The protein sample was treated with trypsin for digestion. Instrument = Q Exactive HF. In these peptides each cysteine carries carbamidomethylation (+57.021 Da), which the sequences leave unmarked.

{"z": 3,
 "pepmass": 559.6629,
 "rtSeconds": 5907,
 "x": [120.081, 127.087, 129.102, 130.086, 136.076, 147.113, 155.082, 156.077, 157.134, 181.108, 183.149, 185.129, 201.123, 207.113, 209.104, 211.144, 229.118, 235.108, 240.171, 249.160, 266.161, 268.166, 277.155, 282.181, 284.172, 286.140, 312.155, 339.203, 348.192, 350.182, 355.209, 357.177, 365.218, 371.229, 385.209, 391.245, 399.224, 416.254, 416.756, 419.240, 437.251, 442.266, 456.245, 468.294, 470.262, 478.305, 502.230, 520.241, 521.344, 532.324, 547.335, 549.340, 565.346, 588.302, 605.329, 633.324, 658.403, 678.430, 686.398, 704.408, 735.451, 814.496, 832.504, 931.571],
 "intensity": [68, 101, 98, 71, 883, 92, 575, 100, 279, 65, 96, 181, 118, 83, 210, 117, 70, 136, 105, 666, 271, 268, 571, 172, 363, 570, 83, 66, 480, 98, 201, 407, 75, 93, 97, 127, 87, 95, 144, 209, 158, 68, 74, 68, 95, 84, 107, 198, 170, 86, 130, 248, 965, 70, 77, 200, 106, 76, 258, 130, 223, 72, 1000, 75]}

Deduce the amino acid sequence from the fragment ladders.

Since the precursor at m/z 559.6629 has charge 3+, its neutral mass is 1675.967 Da.

y series, reading in from the C-terminus, initial value water plus a proton (19.018):
y1 147.113: +128.095 = K
y2 284.172: +137.059 = H
y3 355.209: +71.037 = A
y4 468.294: +113.085 = L/I
y5 565.346: +97.052 = P
y6 678.430: +113.084 = L/I
y7 735.451: +57.021 = G
y8 832.504: +97.053 = P
y9 931.571: +99.067 = V
Intact peptide (MH+) less the final y ion: 745.40 = an open gap

b series, reading in from the N-terminus, initial value a proton (1.007):
b2 277.155: +276.148 = a gap, perhaps L/I + Y
b3 348.192: +71.037 = A
b? 633.324: +285.132 = a gap, perhaps E + R, or V + W

Between the cleavages of b 633.324 and y 931.571, by the precursor mass: 113.09 = L/I

These singly charged ions give only part of the sequence: [276.148 Da]A[285.132 Da]LVPGLPLAHK. L stands for leucine or isoleucine, which have the same mass.

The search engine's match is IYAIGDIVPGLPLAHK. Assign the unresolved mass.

IY weighs 276.147, for the gap of 276.148.
IGD weighs 285.132, for the gap of 285.132.
The whole peptide comes to 1675.966 Da, against 1675.967 measured.

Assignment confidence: 0.99
Assignments:
- int(PG-CO), 127.09
- y1-H2O, 129.10
- y1-NH3, 130.09
- immonium Y, 136.08
- y1, 147.11
- int(PG), 155.08
- int(AI-CO), 157.13
- int(AH-CO), 181.11
- int(LP-CO), 183.15
- int(AI), 185.13
- int(DI-CO), 201.12
- int(YA-CO), 207.11
- int(AH), 209.10
- int(LP), 211.14
- int(DI), 229.12
- int(YA), 235.11
- a2, 249.16
- y2-H2O, 266.16
- int(PGL), 268.17
- b2, 277.16
- int(PLA), 282.18
- y2, 284.17
- int(IGD), 286.14
- b3, 348.19
- y3, 355.21
- int(AIGD), 357.18
- int(PGLP), 365.22
- int(GDIV), 385.21
- int(IGDI), 399.22
- y8^2, 416.76
- int(PLAH), 419.24
- y4, 468.29
- int(PGLPL), 478.31
- int(PGLPLA), 549.34
- y5, 565.35
- a6, 605.33
- b6, 633.32
- y6, 678.43
- y7, 735.45
- y8, 832.50
- y9, 931.57